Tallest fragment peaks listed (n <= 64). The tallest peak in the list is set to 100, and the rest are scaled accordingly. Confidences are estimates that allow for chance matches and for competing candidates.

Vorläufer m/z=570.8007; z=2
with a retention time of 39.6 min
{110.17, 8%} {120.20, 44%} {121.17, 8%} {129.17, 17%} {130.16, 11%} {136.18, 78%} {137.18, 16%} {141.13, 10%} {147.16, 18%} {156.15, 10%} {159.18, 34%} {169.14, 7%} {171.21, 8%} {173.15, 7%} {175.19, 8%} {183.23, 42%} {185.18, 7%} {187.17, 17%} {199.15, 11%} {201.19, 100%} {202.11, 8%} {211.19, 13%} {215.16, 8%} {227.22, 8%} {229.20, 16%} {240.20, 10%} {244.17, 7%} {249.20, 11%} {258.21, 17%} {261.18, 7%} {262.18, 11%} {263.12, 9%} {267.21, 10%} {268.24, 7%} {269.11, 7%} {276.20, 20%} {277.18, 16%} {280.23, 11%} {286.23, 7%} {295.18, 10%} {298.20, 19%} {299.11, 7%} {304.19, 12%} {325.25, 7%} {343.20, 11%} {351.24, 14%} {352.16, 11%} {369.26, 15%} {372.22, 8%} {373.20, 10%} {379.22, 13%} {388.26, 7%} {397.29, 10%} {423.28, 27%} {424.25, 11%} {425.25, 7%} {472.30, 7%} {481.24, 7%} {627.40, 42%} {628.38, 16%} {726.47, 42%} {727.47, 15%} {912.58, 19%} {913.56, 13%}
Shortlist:
  EVSVVGFFEK: 99%
PTMs: none | Calculated mass: 1139.5863 Da | Protein: Protein disulfide-isomerase (LOC409911, A0A7M7TFL1) | Order not shown by the fragments: E1-V2, S3-V4, G6-F7
Fragment assignments: 120.20 immonium F, 129.17 y1-H2O, 147.16 y1, 201.19 a2, 211.19 b2-H2O, 229.20 b2, 258.21 y2-H2O, 276.20 y2, 298.20 b3-H2O, 397.29 b4-H2O, 423.28 y3, 424.25 y3 isotope, 627.40 y5, 628.38 y5 isotope, 726.47 y6, 727.47 y6 isotope, 912.58 y8, 913.56 y8 isotope

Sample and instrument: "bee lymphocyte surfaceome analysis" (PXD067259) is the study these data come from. Species of origin: Apis mellifera. Recorded for this sample: material: hemocytes; extract: cell-surface tryptic shaving peptides. Enzyme used for proteolysis: trypsin. Acquisition details: instrument Orbitrap Exploris 240, fragmentation HCD. The fragment scans are low resolution (about ±0.5 m/z).